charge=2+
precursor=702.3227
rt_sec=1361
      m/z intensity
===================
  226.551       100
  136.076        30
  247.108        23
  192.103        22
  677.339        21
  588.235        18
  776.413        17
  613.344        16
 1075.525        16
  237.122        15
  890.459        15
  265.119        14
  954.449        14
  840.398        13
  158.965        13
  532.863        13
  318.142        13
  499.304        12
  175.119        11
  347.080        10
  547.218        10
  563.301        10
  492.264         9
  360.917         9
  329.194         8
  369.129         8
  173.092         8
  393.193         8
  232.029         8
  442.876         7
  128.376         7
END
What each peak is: 175.119 -> y1, 393.193 -> y3, 492.264 -> y4, 563.301 -> y5, 677.339 -> y6, 840.398 -> y7, 954.449 -> y8, 265.119 -> b2, 329.194 -> y3-64, 499.304 -> y5-64, 613.344 -> y6-64, 776.413 -> y7-64, 1075.525 -> y10-64, 247.108 -> b2-18, 318.142 -> b3-18, 547.218 -> b5-17, 237.122 -> a2, 136.076 -> immonium Y
Possible sequences: {"YTANNYNAVM(ox)AR": "firm, 99%"}
PTMs: oxidation on M10
Formula: C59H90N18O20S
Calculated mass: 1402.6299 Da
Explained intensity: 52%
Bond coverage: 8 of 11
From protein: Succinyl-CoA:3-ketoacid-coenzyme A transferase (FOMPIDRAFT_158854, S8EPL1)

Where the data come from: organism=Fomitopsis pinicola. The peptides come from proteins digested with trypsin. Instrument | Orbitrap Exploris 480.